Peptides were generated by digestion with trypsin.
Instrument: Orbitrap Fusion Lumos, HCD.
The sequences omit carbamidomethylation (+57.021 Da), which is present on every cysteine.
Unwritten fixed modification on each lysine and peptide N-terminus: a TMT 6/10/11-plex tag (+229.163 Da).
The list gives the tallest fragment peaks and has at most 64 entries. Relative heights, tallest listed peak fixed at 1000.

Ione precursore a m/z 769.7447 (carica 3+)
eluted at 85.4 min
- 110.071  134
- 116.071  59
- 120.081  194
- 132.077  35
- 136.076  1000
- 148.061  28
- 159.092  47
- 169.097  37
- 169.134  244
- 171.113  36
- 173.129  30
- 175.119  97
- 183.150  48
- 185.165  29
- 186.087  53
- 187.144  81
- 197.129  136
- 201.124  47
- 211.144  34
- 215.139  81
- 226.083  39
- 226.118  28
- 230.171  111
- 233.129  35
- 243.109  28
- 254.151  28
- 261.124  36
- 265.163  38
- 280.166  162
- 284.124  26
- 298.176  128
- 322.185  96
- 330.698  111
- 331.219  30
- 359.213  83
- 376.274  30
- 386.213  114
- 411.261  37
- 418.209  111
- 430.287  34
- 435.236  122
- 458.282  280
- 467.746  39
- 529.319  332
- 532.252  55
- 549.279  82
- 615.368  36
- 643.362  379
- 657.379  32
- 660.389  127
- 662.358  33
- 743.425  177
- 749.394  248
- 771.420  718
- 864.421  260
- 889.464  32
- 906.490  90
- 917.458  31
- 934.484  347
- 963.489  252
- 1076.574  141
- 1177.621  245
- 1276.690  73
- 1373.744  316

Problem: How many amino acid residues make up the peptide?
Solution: It contains 18 residues.

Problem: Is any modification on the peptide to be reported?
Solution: Yes. To report: deamidation on N12.

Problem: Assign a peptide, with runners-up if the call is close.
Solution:
  EVANQYPVTLVN[+0.9840]SLNPYR - 0.99

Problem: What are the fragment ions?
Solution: 136.076: imm Y, 169.134: internal PV-CO, 171.113: internal VA, 173.129: internal VT-CO, 175.119: y1, 186.087: internal AN, 187.144: internal TL-CO, 197.129: internal PV, 201.124: internal VT, 215.139: internal TL, 230.171: whole tag, 233.129: internal YP-CO, 243.109: internal NQ, 261.124: internal YP, 280.166: internal PVT-H2O, 298.176: internal PVT, 331.219: a1, 359.213: b1, 411.261: internal PVTL, 418.209: y3-NH3, 430.287: a2, 435.236: y3, 458.282: b2, 529.319: b3, 532.252: y4-NH3, 549.279: y4, 615.368: a4, 643.362: b4, 662.358: y5, 743.425: a5, 749.394: y6, 771.420: b5, 864.421: y7, 906.490: a6, 917.458: b6-NH3, 934.484: b6, 963.489: y8, 1076.574: y9, 1177.621: y10, 1276.690: y11, 1373.744: y12

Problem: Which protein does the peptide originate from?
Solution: Threonine synthase (Synpcc7942_2612, Q31JX7), residues 159 to 176.

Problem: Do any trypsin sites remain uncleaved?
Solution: Missed cleavages: none.

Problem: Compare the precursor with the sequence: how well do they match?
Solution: From the calculated m/z, 769.7443, an error of +0.6 ppm follows.